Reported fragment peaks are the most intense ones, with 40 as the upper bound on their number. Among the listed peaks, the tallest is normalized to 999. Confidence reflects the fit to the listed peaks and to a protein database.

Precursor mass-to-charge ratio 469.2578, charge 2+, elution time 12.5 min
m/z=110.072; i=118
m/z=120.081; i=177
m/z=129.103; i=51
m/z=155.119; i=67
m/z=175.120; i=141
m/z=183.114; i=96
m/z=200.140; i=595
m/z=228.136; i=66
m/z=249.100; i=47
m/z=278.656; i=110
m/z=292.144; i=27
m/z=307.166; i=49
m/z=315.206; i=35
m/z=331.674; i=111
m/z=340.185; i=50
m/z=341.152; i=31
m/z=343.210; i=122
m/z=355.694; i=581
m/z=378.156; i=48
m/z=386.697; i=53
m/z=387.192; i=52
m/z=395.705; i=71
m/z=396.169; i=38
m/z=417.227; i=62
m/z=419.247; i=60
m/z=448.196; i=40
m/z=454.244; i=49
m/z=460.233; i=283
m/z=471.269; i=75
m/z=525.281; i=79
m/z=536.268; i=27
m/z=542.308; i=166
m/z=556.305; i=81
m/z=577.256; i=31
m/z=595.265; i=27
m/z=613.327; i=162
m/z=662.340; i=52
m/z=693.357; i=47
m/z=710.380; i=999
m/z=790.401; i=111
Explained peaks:
175.120 y1
419.247 y3
556.305 y4
278.656 y4^2
613.327 y5
307.166 y5^2
710.380 y6
355.694 y6^2
228.136 b2
693.357 y6-17
200.140 a2
292.144 PGH internal
536.268 PGHML internal
110.072 imm H
Sequence: NLPGHMLR
Chance of being right: 0.99
Alternative assignments: -
Formula: C40H68N14O10S
Calculated monoisotopic mass: 936.4964 Da
Precursor mass error: +5.0 ppm
Intensity explained: 60%
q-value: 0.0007
Observed mass: 936.501 Da

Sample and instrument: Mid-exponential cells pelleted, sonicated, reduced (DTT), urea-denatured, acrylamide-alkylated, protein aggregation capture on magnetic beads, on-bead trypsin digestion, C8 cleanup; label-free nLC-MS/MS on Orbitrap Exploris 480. Sample details: material: cells; genotype: wild type; treatment: electron donor: ethanol; dose: 20 mM; medium: sulfate basal medium with cobalt and vitamin B12; time: mid-exponential phase. The peptides result from digestion with trypsin. Fragment spectra were generated by HCD and measured on Orbitrap Exploris 480.